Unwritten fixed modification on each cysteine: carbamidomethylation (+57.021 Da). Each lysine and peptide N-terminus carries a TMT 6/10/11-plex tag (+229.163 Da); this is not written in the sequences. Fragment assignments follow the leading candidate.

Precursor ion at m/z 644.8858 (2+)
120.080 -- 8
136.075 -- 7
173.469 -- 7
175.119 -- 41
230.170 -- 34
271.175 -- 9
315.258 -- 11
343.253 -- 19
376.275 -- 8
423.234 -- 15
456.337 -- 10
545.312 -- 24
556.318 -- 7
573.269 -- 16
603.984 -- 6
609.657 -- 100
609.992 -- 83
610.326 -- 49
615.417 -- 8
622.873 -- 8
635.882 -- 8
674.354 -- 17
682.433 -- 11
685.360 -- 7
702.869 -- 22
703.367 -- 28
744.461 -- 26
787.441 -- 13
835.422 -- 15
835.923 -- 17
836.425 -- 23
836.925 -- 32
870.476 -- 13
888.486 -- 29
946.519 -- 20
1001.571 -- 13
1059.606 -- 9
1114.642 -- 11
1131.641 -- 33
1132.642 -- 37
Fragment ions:
175.119,y1
615.417,y5
744.461,y6
946.519,y8
343.253,b1
545.312,b3
674.354,b4
787.441,b5
888.486,b6
1001.571,b7
271.175,y2-NH3
870.476,b6-H2O
315.258,a1
635.882,prec-H2O^2
230.170,intact tag
Match: LSDELTILR (very strong, 99%)
Molecular formula: C54[13C]4H102N13[15N]O18 | Matched intensity: 33% | Protein match: Protein CASP (CTHT_0067910, G0SGX5) | Position in protein: 407-415 | Protein's organism: Chaetomium thermophilum | Precursor neutral mass: 1287.757 Da | Stretches of unproven order: S2-D3

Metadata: Sample: Thermochaetoides thermophila. Recorded for this sample: strain: CGMCC 3.17990; material: mycelium; medium: CCM medium; time: 3 days growth; temperature: 30, 50 and 55 °C mixed in one TMT set; fraction: 3. Proteolytic enzyme: trypsin. Instrument = Q Exactive Plus; fragmentation = HCD.